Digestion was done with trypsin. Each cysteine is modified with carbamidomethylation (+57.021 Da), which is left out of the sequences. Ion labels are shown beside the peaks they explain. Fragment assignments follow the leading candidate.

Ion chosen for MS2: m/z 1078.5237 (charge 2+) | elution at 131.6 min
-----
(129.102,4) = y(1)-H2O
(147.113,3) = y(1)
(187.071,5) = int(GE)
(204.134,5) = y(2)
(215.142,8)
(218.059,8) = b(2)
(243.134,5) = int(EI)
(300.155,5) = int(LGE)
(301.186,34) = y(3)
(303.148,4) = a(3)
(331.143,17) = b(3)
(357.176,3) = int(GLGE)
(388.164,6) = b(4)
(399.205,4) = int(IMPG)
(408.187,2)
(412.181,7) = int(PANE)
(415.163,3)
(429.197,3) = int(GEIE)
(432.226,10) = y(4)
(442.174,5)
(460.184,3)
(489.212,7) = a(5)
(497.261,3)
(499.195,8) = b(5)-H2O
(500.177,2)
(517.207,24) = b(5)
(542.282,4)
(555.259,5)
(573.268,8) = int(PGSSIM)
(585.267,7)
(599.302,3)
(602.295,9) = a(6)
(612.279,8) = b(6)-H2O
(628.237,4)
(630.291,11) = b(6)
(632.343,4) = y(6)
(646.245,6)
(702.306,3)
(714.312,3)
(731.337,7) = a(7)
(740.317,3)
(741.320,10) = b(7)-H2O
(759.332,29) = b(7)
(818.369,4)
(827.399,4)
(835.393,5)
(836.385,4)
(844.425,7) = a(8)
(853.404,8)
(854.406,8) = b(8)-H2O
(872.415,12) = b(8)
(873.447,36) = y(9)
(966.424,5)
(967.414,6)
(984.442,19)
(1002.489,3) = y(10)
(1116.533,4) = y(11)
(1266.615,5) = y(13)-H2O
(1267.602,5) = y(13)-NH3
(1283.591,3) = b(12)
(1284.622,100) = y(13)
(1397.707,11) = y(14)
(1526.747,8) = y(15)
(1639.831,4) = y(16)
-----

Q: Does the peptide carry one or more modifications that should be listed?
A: No, none.

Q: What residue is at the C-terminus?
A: Lysine, K.

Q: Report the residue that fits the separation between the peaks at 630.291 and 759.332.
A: The observed gap, 129.041, agrees with the residue mass of glutamate (E), 129.043.

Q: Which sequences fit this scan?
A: CGLGEIEIPANEPGSSIMPGK
Reliability: 0.99
Could also be: -

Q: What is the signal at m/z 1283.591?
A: m/z 1283.591 is b(12): the first 12 residues (CGLGEIEIPANE), charge 1+.

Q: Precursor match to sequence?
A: The error is +1.8 ppm relative to the theoretical m/z of 1078.5217.

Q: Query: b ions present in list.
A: b2, b3, b4, b5, b6, b7, b8 and b12.